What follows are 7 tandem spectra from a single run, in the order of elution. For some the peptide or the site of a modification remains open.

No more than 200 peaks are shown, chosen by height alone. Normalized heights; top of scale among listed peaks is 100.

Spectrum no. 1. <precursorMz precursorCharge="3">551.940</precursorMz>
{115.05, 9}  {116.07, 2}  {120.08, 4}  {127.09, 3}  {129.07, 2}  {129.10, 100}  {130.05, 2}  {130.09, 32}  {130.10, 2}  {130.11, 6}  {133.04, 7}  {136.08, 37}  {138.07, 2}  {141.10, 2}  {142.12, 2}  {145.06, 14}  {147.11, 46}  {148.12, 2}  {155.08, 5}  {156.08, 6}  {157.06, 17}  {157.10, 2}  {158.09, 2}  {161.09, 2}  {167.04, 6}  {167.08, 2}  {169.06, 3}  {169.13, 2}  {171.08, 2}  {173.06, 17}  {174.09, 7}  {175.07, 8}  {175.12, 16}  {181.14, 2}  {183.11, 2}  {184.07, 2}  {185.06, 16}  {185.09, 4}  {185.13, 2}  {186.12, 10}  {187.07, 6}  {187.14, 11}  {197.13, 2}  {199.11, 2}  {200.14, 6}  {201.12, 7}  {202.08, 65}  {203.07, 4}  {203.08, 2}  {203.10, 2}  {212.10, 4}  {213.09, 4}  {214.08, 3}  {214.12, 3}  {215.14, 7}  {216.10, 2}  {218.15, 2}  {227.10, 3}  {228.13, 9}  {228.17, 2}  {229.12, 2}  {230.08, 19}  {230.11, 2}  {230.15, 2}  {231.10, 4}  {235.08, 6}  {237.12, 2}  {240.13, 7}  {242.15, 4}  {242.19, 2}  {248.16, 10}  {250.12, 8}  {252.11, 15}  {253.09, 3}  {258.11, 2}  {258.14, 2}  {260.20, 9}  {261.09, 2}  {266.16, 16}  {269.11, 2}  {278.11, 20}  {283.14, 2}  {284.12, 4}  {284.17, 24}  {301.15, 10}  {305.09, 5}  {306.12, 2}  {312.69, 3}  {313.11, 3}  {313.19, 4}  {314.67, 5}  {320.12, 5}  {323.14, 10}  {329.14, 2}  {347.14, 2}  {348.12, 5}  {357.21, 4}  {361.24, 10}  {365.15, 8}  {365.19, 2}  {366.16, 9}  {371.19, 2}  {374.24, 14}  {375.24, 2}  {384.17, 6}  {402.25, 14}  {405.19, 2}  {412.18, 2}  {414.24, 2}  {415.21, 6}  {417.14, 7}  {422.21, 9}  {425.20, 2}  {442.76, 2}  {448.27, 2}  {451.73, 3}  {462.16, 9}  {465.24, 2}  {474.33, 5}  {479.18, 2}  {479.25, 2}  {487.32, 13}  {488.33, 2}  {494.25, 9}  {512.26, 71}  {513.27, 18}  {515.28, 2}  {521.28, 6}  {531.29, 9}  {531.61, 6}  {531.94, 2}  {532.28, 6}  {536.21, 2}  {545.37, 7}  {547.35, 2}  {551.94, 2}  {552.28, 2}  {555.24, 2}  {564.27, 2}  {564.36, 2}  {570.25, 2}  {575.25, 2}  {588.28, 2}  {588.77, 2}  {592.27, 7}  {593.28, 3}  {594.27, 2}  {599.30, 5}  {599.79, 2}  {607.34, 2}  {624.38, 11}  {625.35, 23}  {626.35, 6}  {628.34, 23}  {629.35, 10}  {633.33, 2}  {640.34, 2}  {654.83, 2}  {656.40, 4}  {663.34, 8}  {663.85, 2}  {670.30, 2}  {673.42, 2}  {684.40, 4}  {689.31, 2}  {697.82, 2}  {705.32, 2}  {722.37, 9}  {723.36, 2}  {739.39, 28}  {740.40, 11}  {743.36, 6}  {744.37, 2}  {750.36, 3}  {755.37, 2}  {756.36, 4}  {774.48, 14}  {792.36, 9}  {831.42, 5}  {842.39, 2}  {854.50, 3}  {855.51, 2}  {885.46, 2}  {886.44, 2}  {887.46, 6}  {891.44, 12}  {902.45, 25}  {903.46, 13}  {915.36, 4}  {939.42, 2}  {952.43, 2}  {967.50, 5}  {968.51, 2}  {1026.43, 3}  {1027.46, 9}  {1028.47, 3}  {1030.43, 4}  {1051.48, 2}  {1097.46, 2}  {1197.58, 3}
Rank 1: [Carbamyl]-EGVKTENNDHINLK
Posterior probability: 90%
Lower-ranked matches: none close
Order taken from the database: T5-E6, N7-D9
Fragment matches: [(129.10, "y1-H2O"), (130.09, "y1-NH3"), (145.06, "a1"), (147.11, "y1"), (148.12, "y1 iso1"), (173.06, "b1"), (202.08, "a2"), (203.08, "a2 iso1"), (230.08, "b2"), (242.19, "y2-H2O"), (260.20, "y2"), (301.15, "a3"), (312.69, "y5++"), (329.14, "b3"), (357.21, "y3-NH3"), (374.24, "y3"), (375.24, "y3 iso1"), (487.32, "y4"), (488.33, "y4 iso1"), (551.94, "prec+++"), (552.28, "prec+++ iso1"), (575.25, "b10-H2O++"), (599.30, "y10++"), (599.79, "y10++ iso1"), (624.38, "y5"), (654.83, "y11-NH3++"), (663.34, "y11++"), (670.30, "b6-NH3"), (689.31, "b12-NH3++"), (697.82, "b12++"), (967.50, "y8"), (968.51, "y8 iso1"), (1030.43, "b9"), (1197.58, "y10")]

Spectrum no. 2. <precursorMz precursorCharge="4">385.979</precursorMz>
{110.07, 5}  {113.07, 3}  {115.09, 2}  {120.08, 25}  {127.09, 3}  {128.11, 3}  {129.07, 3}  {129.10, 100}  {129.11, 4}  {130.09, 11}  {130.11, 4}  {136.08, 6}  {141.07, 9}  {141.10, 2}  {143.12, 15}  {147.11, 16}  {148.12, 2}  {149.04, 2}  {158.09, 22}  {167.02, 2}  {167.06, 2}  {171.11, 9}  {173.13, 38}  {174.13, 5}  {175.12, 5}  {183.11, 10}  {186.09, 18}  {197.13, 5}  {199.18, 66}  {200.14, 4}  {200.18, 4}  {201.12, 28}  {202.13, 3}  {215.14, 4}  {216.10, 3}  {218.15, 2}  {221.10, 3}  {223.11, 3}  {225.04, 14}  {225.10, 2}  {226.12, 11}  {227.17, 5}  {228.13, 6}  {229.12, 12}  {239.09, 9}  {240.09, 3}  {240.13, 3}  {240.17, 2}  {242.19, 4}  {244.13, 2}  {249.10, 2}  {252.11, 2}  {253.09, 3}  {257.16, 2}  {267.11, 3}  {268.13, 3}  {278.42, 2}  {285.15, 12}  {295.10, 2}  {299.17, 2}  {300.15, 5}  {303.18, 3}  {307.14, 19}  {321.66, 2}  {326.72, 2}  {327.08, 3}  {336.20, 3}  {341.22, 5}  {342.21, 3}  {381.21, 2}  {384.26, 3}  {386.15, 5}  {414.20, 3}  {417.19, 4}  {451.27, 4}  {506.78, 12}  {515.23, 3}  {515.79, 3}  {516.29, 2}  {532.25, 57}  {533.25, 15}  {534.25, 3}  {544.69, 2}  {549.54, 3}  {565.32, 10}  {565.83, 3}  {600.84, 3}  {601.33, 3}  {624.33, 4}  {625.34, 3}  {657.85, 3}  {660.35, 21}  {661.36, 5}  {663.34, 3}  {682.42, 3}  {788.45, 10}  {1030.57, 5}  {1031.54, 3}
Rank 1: LINAVELKKPQC[Carbamidomethyl]K
Posterior probability: 99%
Lower-ranked matches: none close
Order taken from the database: P10-Q11
Fragment matches: [(129.10, "y1-H2O"), (130.09, "y1-NH3"), (130.11, "y1-H2O iso1"), (147.11, "y1"), (148.12, "y1 iso1"), (199.18, "a2"), (200.18, "a2 iso1"), (227.17, "b2"), (285.15, "int. NAV"), (299.17, "int. INA"), (300.15, "int. AVE"), (307.14, "y2"), (341.22, "b3"), (386.15, "int. PQC[Carbamidomethyl]"), (414.20, "int. NAVE"), (417.19, "y3-H2O"), (451.27, "y7++"), (506.78, "y8-H2O++"), (515.23, "y4-NH3"), (515.79, "y8++"), (516.29, "y8++ iso1"), (532.25, "y4"), (533.25, "y4 iso1"), (565.32, "y9++"), (565.83, "y9++ iso1"), (600.84, "y10++"), (660.35, "y5"), (661.36, "y5 iso1"), (788.45, "y6"), (1030.57, "y8")]

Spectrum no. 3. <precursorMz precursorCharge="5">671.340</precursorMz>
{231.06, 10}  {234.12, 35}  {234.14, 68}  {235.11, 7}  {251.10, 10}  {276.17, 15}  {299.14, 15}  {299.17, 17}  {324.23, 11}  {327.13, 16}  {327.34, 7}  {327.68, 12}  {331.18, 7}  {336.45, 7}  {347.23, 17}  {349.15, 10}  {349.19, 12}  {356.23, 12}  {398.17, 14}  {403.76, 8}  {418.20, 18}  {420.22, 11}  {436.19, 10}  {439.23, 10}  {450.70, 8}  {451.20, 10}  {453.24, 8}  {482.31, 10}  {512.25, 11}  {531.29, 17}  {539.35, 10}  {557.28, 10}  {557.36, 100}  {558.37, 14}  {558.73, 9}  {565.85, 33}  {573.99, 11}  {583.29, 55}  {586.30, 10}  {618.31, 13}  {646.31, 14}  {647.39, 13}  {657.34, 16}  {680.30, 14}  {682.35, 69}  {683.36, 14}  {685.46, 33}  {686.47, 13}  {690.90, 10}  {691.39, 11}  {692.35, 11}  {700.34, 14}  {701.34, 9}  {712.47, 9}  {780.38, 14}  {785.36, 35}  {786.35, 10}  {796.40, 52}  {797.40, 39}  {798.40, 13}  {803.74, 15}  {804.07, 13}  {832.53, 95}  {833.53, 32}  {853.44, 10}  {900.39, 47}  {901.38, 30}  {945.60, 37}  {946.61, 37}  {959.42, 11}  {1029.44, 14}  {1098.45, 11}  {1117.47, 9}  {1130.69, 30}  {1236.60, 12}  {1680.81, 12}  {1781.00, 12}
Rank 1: GKYYAVNFPMRDGIDDESYGQIFKPIISK picked at isotope +1
Posterior probability: 90%
Lower-ranked matches: none close
Order taken from the database: G1-Y3, P9-E17, G20-Q21, P25-I26, S28-K29
Fragment matches: [(231.06, "int. DD"), (234.14, "y2"), (235.11, "int. YA"), (251.10, "int. SY"), (276.17, "int. FK"), (299.14, "int. YY-CO"), (299.17, "int. GQI"), (324.23, "int. PII"), (327.13, "int. YY"), (331.18, "b3-H2O"), (347.23, "y3"), (349.15, "int. YGQ"), (349.19, "b3"), (398.17, "int. YYA"), (512.25, "b4"), (539.35, "y5-H2O"), (557.36, "y5"), (558.37, "y5 iso1"), (565.85, "y10++"), (583.29, "b5"), (647.39, "y11++"), (682.35, "b6"), (683.36, "b6 iso1"), (685.46, "y6"), (686.47, "y6 iso1"), (690.90, "y12++"), (796.40, "b7"), (797.40, "b7 iso1"), (798.40, "b7 iso2"), (803.74, "y21+++"), (804.07, "y21+++ iso1"), (832.53, "y7"), (833.53, "y7 iso1"), (945.60, "y8"), (946.61, "y8 iso1"), (1130.69, "y10")]

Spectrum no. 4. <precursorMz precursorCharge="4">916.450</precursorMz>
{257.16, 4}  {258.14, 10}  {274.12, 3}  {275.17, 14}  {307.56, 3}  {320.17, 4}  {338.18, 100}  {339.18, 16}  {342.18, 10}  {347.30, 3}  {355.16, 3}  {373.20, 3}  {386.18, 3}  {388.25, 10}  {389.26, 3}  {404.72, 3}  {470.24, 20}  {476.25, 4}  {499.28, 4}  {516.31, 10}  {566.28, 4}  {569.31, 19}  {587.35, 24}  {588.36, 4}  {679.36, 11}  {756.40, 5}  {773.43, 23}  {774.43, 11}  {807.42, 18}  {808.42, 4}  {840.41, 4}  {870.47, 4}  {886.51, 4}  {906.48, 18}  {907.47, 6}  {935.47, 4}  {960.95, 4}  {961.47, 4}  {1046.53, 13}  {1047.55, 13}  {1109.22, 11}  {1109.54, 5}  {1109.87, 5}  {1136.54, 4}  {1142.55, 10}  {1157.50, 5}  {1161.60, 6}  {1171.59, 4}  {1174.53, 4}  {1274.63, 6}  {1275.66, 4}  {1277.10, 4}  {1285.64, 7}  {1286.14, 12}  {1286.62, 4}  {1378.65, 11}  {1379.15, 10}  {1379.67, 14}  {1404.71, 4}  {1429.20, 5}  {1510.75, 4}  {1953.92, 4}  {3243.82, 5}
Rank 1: THVPMLQVWTADKPHPQEEYLDC[Carbamidomethyl]LWAQIQK picked at isotope +1
Posterior probability: 75%
Lower-ranked matches: THVPMLQVWTADKPHPQ[Deamidated]EEYLDC[Carbamidomethyl]LWAQIQK 15%
Fragment matches for the first candidate: [(257.16, "y2-H2O"), (258.14, "y2-NH3"), (274.12, "int. C[Carbamidomethyl]L"), (275.17, "y2"), (320.17, "b3-H2O"), (338.18, "b3"), (339.18, "b3 iso1"), (342.18, "int. PML"), (388.25, "y3"), (389.26, "y3 iso1"), (470.24, "int. PMLQ"), (499.28, "y4-NH3"), (516.31, "y4"), (566.28, "b5"), (569.31, "int. PMLQV"), (587.35, "y5"), (588.36, "y5 iso1"), (679.36, "b6"), (756.40, "y6-NH3"), (773.43, "y6"), (774.43, "y6 iso1"), (807.42, "b7"), (808.42, "b7 iso1"), (886.51, "y7"), (906.48, "b8"), (960.95, "y15++"), (1046.53, "y8"), (1277.10, "y21-NH3++"), (1378.65, "y22++"), (1379.15, "y22++ iso1"), (1379.67, "b12")]

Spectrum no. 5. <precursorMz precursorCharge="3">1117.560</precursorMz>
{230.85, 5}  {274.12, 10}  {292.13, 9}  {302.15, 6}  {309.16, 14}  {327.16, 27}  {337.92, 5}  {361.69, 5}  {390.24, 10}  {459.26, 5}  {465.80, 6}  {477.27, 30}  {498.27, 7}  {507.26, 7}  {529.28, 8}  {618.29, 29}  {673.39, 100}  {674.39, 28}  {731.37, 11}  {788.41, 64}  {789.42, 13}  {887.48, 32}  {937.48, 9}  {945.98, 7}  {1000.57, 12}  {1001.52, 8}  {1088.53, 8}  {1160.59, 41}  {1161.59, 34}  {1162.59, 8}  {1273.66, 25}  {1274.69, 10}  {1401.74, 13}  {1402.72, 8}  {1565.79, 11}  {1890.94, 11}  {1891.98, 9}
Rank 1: IMGLNNVTSQSWQPQTYQIC[Carbamidomethyl]LVDPVSGSVK picked at isotope +1
Posterior probability: 90%
Lower-ranked matches: none close
Order taken from the database: I1-G3, L4-N5, N6-Q13, P14-Y17, P24-V25, G27-K30
Fragment matches: [(274.12, "int. IC[Carbamidomethyl]"), (292.13, "int. YQ"), (302.15, "b3"), (309.16, "int. PQT-H2O"), (327.16, "int. PQT"), (390.24, "y4"), (459.26, "y5-H2O"), (477.27, "y5"), (529.28, "b5"), (618.29, "int. PQTYQ"), (673.39, "y7"), (674.39, "y7 iso1"), (731.37, "int. PQTYQI"), (788.41, "y8"), (789.42, "y8 iso1"), (887.48, "y9"), (937.48, "y17-NH3++"), (945.98, "y17++"), (1000.57, "y10"), (1001.52, "y18-NH3++"), (1160.59, "y11"), (1161.59, "y11 iso1"), (1162.59, "y11 iso2"), (1273.66, "y12"), (1401.74, "y13"), (1890.94, "y17")]

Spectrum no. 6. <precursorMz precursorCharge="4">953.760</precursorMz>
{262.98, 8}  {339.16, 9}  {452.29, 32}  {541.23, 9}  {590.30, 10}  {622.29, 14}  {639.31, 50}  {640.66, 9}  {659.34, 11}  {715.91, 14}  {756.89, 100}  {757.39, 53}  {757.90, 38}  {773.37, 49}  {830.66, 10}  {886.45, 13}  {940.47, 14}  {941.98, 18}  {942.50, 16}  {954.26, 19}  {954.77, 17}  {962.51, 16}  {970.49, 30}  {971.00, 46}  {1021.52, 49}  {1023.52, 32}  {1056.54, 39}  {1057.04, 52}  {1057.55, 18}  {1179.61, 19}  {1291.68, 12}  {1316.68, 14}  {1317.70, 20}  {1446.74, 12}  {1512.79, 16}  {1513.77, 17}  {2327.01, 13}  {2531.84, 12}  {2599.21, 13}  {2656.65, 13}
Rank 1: GLVPQN[Deamidated]EGLPLLQVQLATGGVVDPVHGVHLPQAAAC[Carbamidomethyl]R
Posterior probability: 30%
Lower-ranked matches: GLVPQNEGLPLLQ[Deamidated]VQLATGGVVDPVHGVHLPQAAAC[Carbamidomethyl]R 15%; GLVPQ[Deamidated]NEGLPLLQVQLATGGVVDPVHGVHLPQAAAC[Carbamidomethyl]R 15%; GLVPQNEGLPLLQVQ[Deamidated]LATGGVVDPVHGVHLPQAAAC[Carbamidomethyl]R 15%
Positional isomers that this scan does not fully resolve.
Fragment matches for the first candidate: [(452.29, "int. PLLQ"), (590.30, "y11++"), (756.89, "y14++"), (757.39, "y14++ iso1"), (757.90, "y14++ iso2"), (773.37, "y7"), (886.45, "y8"), (941.98, "y18++"), (970.49, "y19++"), (1023.52, "y9"), (1056.54, "y21++"), (1057.04, "y21++ iso1"), (1057.55, "y21++ iso2"), (1179.61, "y11"), (1316.68, "y12"), (1512.79, "y14")]

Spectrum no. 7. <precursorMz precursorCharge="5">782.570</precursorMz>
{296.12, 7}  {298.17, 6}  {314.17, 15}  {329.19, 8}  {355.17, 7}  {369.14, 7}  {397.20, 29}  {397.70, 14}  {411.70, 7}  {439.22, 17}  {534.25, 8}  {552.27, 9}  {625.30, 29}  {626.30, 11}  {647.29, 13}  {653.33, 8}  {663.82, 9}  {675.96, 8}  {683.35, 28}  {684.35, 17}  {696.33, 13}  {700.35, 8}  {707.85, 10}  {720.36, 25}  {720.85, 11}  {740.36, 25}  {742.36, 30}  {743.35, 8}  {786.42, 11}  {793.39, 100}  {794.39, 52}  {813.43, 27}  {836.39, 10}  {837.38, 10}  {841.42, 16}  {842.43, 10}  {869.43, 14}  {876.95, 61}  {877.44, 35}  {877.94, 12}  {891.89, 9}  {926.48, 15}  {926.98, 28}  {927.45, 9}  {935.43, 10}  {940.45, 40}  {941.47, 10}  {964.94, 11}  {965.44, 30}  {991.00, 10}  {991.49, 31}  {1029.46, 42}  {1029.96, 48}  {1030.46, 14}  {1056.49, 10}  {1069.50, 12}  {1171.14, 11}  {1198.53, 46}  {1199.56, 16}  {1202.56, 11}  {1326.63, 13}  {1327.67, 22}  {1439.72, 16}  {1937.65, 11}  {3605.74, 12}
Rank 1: STGSSQLTHKEAWEEEQEVAELLKEEFPAWYEK
Posterior probability: 90%
Lower-ranked matches: none close
Order taken from the database: S1-E15, E16-Q17, E21-L22, Y31-K33
Fragment matches: [(314.17, "int. AEL"), (355.17, "int. PAW"), (397.20, "y6++"), (397.70, "y6++ iso1"), (439.22, "y3"), (534.25, "int. KEEF"), (625.30, "y4"), (626.30, "y4 iso1"), (663.82, "y10++"), (696.33, "y5"), (720.36, "y11++"), (743.35, "b20+++"), (793.39, "y6"), (794.39, "y6 iso1"), (836.39, "b15++"), (841.42, "y13++"), (876.95, "y14++"), (891.89, "b16-H2O++"), (926.48, "y15++"), (926.98, "y15++ iso1"), (940.45, "y7"), (964.94, "b17++"), (991.00, "y16++"), (1029.46, "b18++"), (1029.96, "b18++ iso1"), (1030.46, "b18++ iso2"), (1069.50, "y8"), (1198.53, "y9"), (1326.63, "y10"), (1439.72, "y11")]

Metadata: The biological material was derived from Homo sapiens. Conditions of this sample: material: cultured cells; fraction: HILIC fraction 14. The protein sample was treated with trypsin for digestion. Note that fragmentation was by HCD.